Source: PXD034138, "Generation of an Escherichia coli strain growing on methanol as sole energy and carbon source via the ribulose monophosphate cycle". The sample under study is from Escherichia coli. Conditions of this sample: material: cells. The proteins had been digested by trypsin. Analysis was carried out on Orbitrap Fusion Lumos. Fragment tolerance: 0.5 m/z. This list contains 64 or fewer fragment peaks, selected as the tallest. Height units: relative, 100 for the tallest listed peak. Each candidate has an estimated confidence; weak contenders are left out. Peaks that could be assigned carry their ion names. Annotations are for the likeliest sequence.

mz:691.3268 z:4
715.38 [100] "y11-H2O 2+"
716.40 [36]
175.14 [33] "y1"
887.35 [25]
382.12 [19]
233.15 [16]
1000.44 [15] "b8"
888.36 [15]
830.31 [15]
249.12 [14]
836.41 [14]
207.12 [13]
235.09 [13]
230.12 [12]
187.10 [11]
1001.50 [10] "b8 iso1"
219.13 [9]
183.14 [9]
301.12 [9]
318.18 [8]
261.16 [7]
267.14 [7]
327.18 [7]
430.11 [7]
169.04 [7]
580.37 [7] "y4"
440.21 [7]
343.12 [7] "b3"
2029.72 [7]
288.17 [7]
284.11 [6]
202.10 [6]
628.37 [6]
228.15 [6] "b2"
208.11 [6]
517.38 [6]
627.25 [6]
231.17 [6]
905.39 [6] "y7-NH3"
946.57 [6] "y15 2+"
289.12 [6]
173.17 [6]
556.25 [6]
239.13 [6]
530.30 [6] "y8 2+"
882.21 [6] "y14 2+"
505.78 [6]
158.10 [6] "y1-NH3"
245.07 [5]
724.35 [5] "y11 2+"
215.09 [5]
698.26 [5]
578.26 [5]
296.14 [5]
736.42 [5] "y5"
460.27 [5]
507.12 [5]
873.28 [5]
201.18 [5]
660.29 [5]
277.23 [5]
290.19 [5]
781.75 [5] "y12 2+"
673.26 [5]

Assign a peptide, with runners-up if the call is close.
LNDVEYHESIDEMKHADRYIER [99%]

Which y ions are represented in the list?
y1, y4, y5, y8, y11, y12, y14 and y15.

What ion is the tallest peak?
The m/z 715.38 peak is y11-H2O 2+, meaning the last 11 residues (EMKHADRYIER), charge 2+ after loss of water.